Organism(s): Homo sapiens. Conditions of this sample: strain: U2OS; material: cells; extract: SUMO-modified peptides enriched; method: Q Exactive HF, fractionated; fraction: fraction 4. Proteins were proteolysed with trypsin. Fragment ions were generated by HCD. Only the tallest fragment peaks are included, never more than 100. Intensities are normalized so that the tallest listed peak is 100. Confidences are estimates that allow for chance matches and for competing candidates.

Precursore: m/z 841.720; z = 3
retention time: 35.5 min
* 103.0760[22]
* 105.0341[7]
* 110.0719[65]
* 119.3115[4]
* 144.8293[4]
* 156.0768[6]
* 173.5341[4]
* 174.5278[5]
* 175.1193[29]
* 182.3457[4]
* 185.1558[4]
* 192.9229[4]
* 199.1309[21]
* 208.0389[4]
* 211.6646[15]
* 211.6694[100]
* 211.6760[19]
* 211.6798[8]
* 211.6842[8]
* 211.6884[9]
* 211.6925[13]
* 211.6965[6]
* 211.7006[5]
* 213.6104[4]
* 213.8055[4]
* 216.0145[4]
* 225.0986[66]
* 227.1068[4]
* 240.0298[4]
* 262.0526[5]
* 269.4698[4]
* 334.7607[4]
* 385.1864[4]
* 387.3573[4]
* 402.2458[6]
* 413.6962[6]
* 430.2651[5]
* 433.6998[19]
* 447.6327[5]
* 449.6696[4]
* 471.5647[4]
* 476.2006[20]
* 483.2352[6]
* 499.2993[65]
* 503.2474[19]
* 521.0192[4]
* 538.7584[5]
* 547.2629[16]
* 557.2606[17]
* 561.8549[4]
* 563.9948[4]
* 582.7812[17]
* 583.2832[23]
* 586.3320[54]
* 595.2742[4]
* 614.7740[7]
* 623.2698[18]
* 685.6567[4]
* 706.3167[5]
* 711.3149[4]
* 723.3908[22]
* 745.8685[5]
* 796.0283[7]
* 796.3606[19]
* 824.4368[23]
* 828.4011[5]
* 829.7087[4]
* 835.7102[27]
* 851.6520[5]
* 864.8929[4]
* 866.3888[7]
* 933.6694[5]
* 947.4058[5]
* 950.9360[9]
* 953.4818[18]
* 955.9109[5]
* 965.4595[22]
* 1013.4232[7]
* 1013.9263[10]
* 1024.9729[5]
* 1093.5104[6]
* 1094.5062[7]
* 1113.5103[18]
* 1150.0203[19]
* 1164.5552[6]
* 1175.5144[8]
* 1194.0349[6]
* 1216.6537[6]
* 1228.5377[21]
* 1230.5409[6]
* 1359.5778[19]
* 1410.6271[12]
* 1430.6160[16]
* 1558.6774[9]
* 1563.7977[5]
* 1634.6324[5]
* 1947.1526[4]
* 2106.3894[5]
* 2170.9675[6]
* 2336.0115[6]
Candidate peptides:
#1 HSGGHFTAAVQAMDC[+57.0215]ETHSPQVR [0.99]
PTMs: carbamidomethylation on C15
Formula: C104H159N35O35S2
Calculated monoisotopic mass: 2522.1179 Da
Matched intensity: 59%
Bonds covered: 18 of 22
Source protein: Dual specificity tyrosine-phosphorylation-regulated kinase 1A (DYRK1A, Q13627)
Measured neutral mass: 2522.138 Da
Fragment matches: 225.10 = b2+; 499.30 = y4+; 110.07 = immonium H; 586.33 = y5+; 175.12 = y1+; 835.71 = precursor-H2O+++; 824.44 = y7+; 583.28 = b12++ isotope; 965.46 = b10+; 723.39 = y6+; 1228.54 = y10+; 476.20 = b5+; 796.36 = y22+++ isotope; 1359.58 = y11+; 433.70 = b9++; 1150.02 = y21++; 623.27 = b6+; 1113.51 = y9+; 953.48 = y8+; 582.78 = b12++; 557.26 = y9++; 547.26 = b11++; 1430.62 = y12+; 1410.63 = b14+; 1558.68 = y13+; 950.94 = y17++; 614.77 = y10++; 1094.51 = b11+ isotope; 866.39 = b9+; 796.03 = y22+++; 483.24 = b10++; 1093.51 = b11+; 1164.56 = b12+; 402.25 = y3+; 864.89 = y15++; 595.27 = a6+